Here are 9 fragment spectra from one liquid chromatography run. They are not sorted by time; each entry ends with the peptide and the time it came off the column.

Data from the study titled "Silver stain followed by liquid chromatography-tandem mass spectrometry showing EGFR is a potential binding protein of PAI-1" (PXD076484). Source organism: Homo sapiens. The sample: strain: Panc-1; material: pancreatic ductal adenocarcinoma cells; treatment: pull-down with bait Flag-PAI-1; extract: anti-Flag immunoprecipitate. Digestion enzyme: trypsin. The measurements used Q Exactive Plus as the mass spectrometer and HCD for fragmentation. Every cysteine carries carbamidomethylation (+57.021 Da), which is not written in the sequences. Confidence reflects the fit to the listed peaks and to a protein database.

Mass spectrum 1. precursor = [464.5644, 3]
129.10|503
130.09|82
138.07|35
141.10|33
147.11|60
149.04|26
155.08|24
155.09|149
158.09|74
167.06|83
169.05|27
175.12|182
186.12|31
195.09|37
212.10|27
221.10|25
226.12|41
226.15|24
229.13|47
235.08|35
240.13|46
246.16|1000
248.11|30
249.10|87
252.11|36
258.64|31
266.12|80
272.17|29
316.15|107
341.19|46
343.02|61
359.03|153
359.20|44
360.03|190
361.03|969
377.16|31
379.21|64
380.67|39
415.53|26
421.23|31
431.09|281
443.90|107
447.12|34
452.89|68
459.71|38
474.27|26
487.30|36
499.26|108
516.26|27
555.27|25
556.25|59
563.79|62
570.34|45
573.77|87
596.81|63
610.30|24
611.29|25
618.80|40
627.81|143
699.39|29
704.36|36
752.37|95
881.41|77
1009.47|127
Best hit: HQEHRTEIDAR
Chance of being right: 99%
Marked peaks: 175.12 (y1+), 246.16 (y2+), 474.27 (y4+), 704.36 (y6+), 499.26 (y8++), 563.79 (y9++), 627.81 (y10++), 266.12 (b2+), 459.71 (b7++), 573.77 (b9++), 158.09 (y1-NH3+), 229.13 (y2-NH3+), 555.27 (y9-NH3++), 618.80 (y10-H2O++), 248.11 (b2-H2O+), 249.10 (b2-NH3+), 377.16 (b3-H2O+)
Retention time: 5.8 min

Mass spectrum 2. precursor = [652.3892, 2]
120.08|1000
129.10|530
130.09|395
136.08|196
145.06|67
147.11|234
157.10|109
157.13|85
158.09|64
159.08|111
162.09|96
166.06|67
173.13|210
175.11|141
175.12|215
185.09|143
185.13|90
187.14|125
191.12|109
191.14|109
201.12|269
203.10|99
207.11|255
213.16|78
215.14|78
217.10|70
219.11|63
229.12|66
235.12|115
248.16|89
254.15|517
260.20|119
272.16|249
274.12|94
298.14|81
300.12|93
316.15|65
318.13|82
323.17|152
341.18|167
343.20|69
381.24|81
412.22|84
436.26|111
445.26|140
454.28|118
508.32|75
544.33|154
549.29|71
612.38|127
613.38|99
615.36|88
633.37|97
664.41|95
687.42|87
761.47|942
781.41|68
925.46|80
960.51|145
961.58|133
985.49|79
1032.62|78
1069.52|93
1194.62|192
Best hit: ASLASLPPLHVAK
Chance of being right: 99%
Marked peaks: 147.11 (y1+), 454.28 (y4+), 664.41 (y6+), 761.47 (y7+), 381.24 (y7++), 961.58 (y9+), 1032.62 (y10+), 159.08 (b2+), 272.16 (b3+), 343.20 (b4+), 129.10 (y1-H2O+), 130.09 (y1-NH3+), 201.12 (y2-NH3+), 254.15 (b3-H2O+), 412.22 (b5-H2O+), 445.26 (internal PPLH), 544.33 (internal PPLHV), 615.36 (internal PPLHVA)
Likely also present: TTDLSIQPHSADLTVQAR/3 at m/z 651.67, with 175.12 (y1+), 203.10 (b2+), 318.13 (b3+), 687.42 (y6+), 960.51 (y9+), 1194.62 (y11+)
Retention time: 17.4 min

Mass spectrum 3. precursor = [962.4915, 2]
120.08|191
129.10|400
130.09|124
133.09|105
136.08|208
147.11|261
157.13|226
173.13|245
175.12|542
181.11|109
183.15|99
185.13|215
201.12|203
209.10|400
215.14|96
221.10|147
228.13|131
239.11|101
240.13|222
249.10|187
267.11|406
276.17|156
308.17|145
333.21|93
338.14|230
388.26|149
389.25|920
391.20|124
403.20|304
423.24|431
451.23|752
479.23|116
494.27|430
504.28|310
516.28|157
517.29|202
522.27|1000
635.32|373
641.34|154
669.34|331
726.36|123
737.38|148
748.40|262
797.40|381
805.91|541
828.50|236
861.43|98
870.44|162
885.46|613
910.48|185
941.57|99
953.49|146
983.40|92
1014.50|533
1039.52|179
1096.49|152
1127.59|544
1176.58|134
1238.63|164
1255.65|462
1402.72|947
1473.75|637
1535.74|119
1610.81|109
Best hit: ALEHAFQLEHIMDLTR
Chance of being right: 99%
Marked peaks: 175.12 (y1+), 276.17 (y2+), 389.25 (y3+), 504.28 (y4+), 635.32 (y5+), 748.40 (y6+), 885.46 (y7+), 1014.50 (y8+), 1127.59 (y9+), 1255.65 (y10+), 1402.72 (y11+), 1473.75 (y12+), 737.38 (y12++), 1610.81 (y13+), 805.91 (y13++), 870.44 (y14++), 185.13 (b2+), 451.23 (b4+), 522.27 (b5+), 669.34 (b6+), 797.40 (b7+), 910.48 (b8+), 1039.52 (b9+), 1176.58 (b10+), 1535.74 (b13+), 1238.63 (y10-NH3+), 861.43 (y14-H2O++), 157.13 (a2+), 423.24 (a4+), 494.27 (a5+), 641.34 (a6+), 953.49 (p-H2O++), 181.11 (internal HA-CO), 209.10 (internal HA), 215.14 (internal LT), 239.11 (internal EH-CO), 249.10 (internal EH-H2O), 267.11 (internal EH), 338.14 (internal EHA), 120.08 (imm. F)
Retention time: 25.6 min

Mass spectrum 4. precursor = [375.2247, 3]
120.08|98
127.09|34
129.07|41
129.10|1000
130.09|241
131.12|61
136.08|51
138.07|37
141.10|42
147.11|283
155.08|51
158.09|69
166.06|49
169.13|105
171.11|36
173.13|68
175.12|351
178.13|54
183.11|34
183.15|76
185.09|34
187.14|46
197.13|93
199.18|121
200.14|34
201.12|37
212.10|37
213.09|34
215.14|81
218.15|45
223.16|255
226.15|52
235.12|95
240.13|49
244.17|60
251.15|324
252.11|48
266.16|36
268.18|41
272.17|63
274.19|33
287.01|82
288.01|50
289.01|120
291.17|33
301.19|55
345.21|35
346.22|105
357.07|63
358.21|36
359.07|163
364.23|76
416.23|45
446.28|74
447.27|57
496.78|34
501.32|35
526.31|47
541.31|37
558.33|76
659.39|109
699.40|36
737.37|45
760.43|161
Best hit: HLITTGRPTK
Chance of being right: 98%
Marked peaks: 147.11 (y1+), 345.21 (y3+), 501.32 (y4+), 558.33 (y5+), 659.39 (y6+), 760.43 (y7+), 251.15 (b2+), 364.23 (b3+), 129.10 (y1-H2O+), 130.09 (y1-NH3+), 541.31 (y5-NH3+), 346.22 (b3-H2O+), 447.27 (b4-H2O+), 223.16 (a2+), 416.23 (internal TTGR)
Retention time: 7.7 min

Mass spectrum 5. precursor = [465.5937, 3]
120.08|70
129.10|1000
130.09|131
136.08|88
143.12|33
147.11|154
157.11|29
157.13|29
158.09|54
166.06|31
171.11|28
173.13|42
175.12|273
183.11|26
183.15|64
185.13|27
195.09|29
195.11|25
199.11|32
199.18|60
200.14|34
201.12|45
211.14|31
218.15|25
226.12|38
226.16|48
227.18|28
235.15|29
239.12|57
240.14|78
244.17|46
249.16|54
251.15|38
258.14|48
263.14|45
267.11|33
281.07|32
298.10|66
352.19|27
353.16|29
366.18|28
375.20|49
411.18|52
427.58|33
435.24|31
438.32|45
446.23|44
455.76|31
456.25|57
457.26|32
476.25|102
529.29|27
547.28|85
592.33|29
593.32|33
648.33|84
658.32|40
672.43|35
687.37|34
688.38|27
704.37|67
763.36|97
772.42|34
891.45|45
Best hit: KVYLKDTATAER
Chance of being right: 99%
Marked peaks: 175.12 (y1+), 375.20 (y3+), 476.25 (y4+), 547.28 (y5+), 648.33 (y6+), 763.36 (y7+), 891.45 (y8+), 157.11 (y1-H2O+), 158.09 (y1-NH3+), 211.14 (b2-NH3+), 136.08 (imm. Y)
Retention time: 9.1 min

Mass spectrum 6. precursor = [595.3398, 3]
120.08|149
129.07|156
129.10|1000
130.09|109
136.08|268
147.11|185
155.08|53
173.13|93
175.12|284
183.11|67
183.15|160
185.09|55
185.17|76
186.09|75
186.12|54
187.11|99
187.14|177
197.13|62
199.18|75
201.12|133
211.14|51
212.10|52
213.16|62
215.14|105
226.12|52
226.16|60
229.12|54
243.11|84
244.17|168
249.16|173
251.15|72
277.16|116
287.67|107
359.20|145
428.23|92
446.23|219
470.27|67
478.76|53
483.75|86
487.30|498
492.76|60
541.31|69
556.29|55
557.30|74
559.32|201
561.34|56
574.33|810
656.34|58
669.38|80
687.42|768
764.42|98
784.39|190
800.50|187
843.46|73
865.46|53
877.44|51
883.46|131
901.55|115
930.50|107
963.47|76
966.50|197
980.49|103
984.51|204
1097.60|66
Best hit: GAGGQGKLDVTILSPSRK
Chance of being right: 99%
Marked peaks: 147.11 (y1+), 487.30 (y4+), 574.33 (y5+), 287.67 (y5++), 687.42 (y6+), 800.50 (y7+), 901.55 (y8+), 129.07 (b2+), 186.09 (b3+), 243.11 (b4+), 556.29 (b7+), 784.39 (b9+), 883.46 (b10+), 984.51 (b11+), 492.76 (b11++), 1097.60 (b12+), 129.10 (y1-H2O+), 130.09 (y1-NH3+), 470.27 (y4-NH3+), 557.30 (y5-NH3+), 865.46 (b10-H2O+), 966.50 (b11-H2O+), 483.75 (b11-H2O++), 173.13 (internal VT-CO), 183.11 (internal VT-H2O), 185.09 (internal SP), 186.12 (internal GK), 187.14 (internal TI-CO), 197.13 (internal TI-H2O), 201.12 (internal VT), 215.14 (internal TI), 229.12 (internal LD)
Retention time: 13.8 min

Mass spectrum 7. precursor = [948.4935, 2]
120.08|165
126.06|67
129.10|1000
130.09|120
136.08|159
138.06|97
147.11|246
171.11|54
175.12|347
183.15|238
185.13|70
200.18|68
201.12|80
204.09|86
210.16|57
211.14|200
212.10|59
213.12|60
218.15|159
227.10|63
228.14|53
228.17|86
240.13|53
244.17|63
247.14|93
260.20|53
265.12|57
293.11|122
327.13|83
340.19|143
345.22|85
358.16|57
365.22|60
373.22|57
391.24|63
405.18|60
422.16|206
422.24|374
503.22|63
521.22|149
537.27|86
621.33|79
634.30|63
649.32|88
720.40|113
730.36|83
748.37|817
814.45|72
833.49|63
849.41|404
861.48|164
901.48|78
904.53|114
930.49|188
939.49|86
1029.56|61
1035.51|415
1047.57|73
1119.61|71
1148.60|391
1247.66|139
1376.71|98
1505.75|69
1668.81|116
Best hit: KVYEEVLSVTPNDGFAK
Chance of being right: 99%
Marked peaks: 147.11 (y1+), 218.15 (y2+), 365.22 (y3+), 422.24 (y4+), 537.27 (y5+), 748.37 (y7+), 849.41 (y8+), 1035.51 (y10+), 1247.66 (y12+), 1376.71 (y13+), 1505.75 (y14+), 1668.81 (y15+), 228.17 (b2+), 391.24 (b3+), 649.32 (b5+), 861.48 (b7+), 1047.57 (b9+), 129.10 (y1-H2O+), 130.09 (y1-NH3+), 201.12 (y2-NH3+), 730.36 (y7-H2O+), 210.16 (b2-H2O+), 211.14 (b2-NH3+), 373.22 (b3-H2O+), 930.49 (b8-H2O+), 1029.56 (b9-H2O+), 200.18 (a2+), 621.33 (a5+), 939.49 (p-H2O++), 212.10 (internal PN), 265.12 (internal YE-CO), 293.11 (internal YE), 327.13 (internal PND), 358.16 (internal EEV), 120.08 (imm. F), 136.08 (imm. Y)
Retention time: 20.9 min

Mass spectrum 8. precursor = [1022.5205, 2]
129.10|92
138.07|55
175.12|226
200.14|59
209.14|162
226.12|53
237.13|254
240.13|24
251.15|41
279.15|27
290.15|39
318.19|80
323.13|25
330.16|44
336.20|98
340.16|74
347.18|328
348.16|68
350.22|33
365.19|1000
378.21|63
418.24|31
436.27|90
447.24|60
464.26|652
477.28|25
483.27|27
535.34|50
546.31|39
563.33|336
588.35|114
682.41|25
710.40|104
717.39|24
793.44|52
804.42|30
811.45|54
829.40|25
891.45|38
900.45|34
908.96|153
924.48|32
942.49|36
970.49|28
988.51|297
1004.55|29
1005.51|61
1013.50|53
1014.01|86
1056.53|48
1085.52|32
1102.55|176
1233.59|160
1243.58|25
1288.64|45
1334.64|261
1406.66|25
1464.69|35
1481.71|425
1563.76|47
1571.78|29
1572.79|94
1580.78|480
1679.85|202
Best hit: NLHVVFTMNPSSEGLKDR
Chance of being right: 99%
Marked peaks: 175.12 (y1+), 290.15 (y2+), 418.24 (y3+), 588.35 (y5+), 717.39 (y6+), 804.42 (y7+), 891.45 (y8+), 988.51 (y9+), 1102.55 (y10+), 1233.59 (y11+), 1334.64 (y12+), 1481.71 (y13+), 1580.78 (y14+), 1679.85 (y15+), 908.96 (y16++), 365.19 (b3+), 464.26 (b4+), 563.33 (b5+), 710.40 (b6+), 811.45 (b7+), 942.49 (b8+), 1056.53 (b9+), 970.49 (y9-H2O+), 1085.52 (y10-NH3+), 1464.69 (y13-NH3+), 1563.76 (y14-NH3+), 900.45 (y16-NH3++), 347.18 (b3-H2O+), 447.24 (b4-NH3+), 546.31 (b5-NH3+), 793.44 (b7-H2O+), 924.48 (b8-H2O+), 200.14 (a2+), 436.27 (a4+), 535.34 (a5+), 682.41 (a6+), 1013.50 (p-H2O++), 1014.01 (p-NH3++), 209.14 (internal HV-CO), 237.13 (internal HV), 251.15 (internal LH), 336.20 (internal HVV), 350.22 (internal LHV), 483.27 (internal HVVF)
Retention time: 19.1 min

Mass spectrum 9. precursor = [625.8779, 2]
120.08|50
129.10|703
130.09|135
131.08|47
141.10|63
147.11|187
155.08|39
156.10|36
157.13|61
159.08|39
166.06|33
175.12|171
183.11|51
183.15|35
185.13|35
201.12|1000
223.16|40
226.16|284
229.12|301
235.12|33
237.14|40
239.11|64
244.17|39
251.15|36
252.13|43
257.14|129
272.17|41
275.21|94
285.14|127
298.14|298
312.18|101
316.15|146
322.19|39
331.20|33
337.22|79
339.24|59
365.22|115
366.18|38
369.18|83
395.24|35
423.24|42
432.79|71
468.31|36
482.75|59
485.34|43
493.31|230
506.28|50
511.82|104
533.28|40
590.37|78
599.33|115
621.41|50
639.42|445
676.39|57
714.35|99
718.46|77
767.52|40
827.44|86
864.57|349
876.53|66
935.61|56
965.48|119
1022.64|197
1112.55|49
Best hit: DISAPKPGPLKK
Chance of being right: 99%
Marked peaks: 147.11 (y1+), 275.21 (y2+), 485.34 (y4+), 639.42 (y6+), 767.52 (y7+), 864.57 (y8+), 432.79 (y8++), 935.61 (y9+), 468.31 (y9++), 1022.64 (y10+), 511.82 (y10++), 229.12 (b2+), 316.15 (b3+), 129.10 (y1-H2O+), 130.09 (y1-NH3+), 298.14 (b3-H2O+), 369.18 (b4-H2O+), 201.12 (a2+), 131.08 (internal SA-CO), 155.08 (internal PG), 159.08 (internal SA), 226.16 (internal PK), 252.13 (internal PGP), 339.24 (internal PLK), 365.22 (internal PGPL), 493.31 (internal PGPLK), 590.37 (internal PKPGPL)
Retention time: 10.4 min